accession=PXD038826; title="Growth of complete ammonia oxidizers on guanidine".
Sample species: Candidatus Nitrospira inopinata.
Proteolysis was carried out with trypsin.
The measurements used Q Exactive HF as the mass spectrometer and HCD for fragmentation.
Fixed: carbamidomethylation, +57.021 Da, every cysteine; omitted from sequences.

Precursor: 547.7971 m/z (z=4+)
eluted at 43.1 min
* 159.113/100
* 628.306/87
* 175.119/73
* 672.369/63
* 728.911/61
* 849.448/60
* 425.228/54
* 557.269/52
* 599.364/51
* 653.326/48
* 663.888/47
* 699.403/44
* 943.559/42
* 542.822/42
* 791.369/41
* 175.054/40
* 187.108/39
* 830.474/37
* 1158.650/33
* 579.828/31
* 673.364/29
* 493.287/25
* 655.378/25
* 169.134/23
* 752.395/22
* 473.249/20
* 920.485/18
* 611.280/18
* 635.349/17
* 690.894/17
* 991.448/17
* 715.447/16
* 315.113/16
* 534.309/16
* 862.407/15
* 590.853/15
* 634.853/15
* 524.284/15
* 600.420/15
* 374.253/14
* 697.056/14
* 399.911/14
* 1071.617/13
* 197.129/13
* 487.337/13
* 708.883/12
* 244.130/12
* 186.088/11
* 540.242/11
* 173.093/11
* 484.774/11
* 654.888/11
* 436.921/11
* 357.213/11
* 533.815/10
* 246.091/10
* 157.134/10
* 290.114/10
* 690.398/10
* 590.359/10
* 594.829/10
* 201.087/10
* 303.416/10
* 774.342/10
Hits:
1. (carb)-RLEDAYAELVNSRPSLRR | long shot
Ion assignments: int(AE-CO) 173.093, y1 175.119, int(AE) 201.087, y10^3 399.911, y8-NH3^2 484.774, y8^2 493.287, y9-H2O^2 533.815, y9-NH3^2 534.309, b4-NH3 540.242, y9^2 542.822, b4 557.269, y10-H2O^2 590.359, y10-NH3^2 590.853, y10^2 599.364, b5-NH3 611.280, b5 628.306, y11-NH3^2 655.378, y11^2 663.888, y12-H2O^2 690.398, y12-NH3^2 690.894, y12^2 699.403, b6-NH3 774.342, b6 791.369, b7 862.407, b8 991.448